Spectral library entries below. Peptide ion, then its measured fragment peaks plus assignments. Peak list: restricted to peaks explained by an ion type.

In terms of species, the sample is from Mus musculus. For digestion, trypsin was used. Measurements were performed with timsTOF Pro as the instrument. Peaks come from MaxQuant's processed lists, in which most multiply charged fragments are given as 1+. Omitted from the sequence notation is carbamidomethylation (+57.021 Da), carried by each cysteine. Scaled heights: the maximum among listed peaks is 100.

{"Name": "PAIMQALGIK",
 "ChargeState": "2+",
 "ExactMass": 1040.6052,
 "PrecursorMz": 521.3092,
 "masses": [430.303, 444.228, 760.440, 765.398, 782.423, 873.522, 927.540, 944.563],
 "heights": [10, 19, 100, 2, 14, 54, 9, 39],
 "ion": ["y(4)", "internal AIMQ", "y(7)", "b(8)-17", "b(8)", "y(8)", "y(9)-17", "y(9)"]}
How sure: 0.98

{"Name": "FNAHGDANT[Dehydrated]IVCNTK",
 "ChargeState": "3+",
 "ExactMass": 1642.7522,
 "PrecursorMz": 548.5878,
 "masses": [262.114, 362.198, 376.126, 380.163, 470.209, 504.217, 505.207, 522.230, 587.775, 621.297, 642.261, 647.792, 656.312, 734.383, 810.304, 817.411, 827.342, 892.365, 931.469, 1002.507, 1382.648],
 "heights": [7, 20, 13, 5, 8, 7, 9, 75, 5, 100, 15, 6, 7, 32, 7, 8, 32, 6, 6, 5, 19],
 "ion": ["b(2)", "y(3)", "internal CNT", "internal NAHG", "b(4)", "y(4)-18", "y(4)-17", "y(4)", "y(11)^2", "y(5)", "b(6)", "y(12)-17^2", "y(12)^2", "y(6)", "b(8)-17", "y(7)", "b(8)", "b(9)-18", "y(8)", "y(9)", "y(13)"]}
How sure: 0.90